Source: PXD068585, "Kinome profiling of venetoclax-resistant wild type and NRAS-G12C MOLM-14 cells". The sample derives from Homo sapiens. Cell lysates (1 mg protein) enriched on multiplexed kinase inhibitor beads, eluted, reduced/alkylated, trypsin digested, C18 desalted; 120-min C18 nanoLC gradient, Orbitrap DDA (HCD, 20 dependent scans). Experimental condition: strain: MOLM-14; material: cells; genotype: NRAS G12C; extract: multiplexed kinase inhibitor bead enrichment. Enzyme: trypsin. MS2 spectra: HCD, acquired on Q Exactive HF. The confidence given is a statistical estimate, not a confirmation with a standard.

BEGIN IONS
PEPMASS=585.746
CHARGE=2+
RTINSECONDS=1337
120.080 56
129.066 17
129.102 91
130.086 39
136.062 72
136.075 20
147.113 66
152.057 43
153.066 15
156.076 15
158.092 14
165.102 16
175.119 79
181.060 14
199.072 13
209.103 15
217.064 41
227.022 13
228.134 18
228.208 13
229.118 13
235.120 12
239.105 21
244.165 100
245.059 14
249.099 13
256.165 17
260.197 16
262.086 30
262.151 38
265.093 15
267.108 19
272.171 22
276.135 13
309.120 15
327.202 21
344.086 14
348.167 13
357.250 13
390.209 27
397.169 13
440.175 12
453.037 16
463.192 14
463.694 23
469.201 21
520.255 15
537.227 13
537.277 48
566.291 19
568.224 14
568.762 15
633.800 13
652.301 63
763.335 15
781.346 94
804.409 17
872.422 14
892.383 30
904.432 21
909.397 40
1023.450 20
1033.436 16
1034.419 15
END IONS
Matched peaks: 120.080 = F immonium; 158.092 = y1-NH3; 175.119 = y1; 245.059 = b2-NH3; 262.086 = b2; 262.151 = y2; 390.209 = y3; 520.255 = y4-NH3; 537.277 = y4; 652.301 = y5; 763.335 = y6-H2O; 781.346 = y6; 892.383 = y7-NH3; 909.397 = y7; 1023.450 = y8
Proposed peptides:
- M[+15.9949]NQEDFQSR (confident)
Modified residues: oxidation on M1 | Chemical formula: C46H71N15O19S | Matched intensity: 34% | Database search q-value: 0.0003 | Protein match: Engulfment and cell motility protein 1 (ELMO1, Q92556) | Species: Homo sapiens | Observed mass: 1169.477 Da | Stretches of unproven order: none